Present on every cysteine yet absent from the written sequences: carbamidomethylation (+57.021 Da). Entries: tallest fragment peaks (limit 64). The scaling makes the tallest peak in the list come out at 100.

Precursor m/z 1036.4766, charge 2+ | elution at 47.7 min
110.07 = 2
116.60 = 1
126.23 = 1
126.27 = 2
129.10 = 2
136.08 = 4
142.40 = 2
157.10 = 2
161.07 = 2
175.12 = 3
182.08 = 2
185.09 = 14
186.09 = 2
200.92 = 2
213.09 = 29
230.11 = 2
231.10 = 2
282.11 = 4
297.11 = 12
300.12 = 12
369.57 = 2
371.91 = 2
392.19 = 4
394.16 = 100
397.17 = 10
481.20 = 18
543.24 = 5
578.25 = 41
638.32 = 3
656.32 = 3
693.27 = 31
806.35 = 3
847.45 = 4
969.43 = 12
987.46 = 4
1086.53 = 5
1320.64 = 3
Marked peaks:
394.16  y3
578.25  y5
693.27  y6
213.09  int DP
481.20  y4
185.09  int SP
297.11  y2
300.12  int DPS
969.43  y8
397.17  int DPSP
543.24  int PTTQD
1086.53  b10-NH3
987.46  b9-NH3
282.11  int DPS-H2O
136.08  immonium Y
806.35  y7
157.10  int SP-CO
182.08  y1
Top candidate: FNSPTTQDLVYIDPSPDY
Reliability: high
Modifications: none
Chemical formula: C94H134N20O33
Cleavages seen: 8 of 17
From protein: Protein Wnt-5a (WNT5A, P41221)
Residues: 291-308
Observed mass: 2070.939 Da

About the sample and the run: The origin of the sample is Homo sapiens. Fragmented by HCD.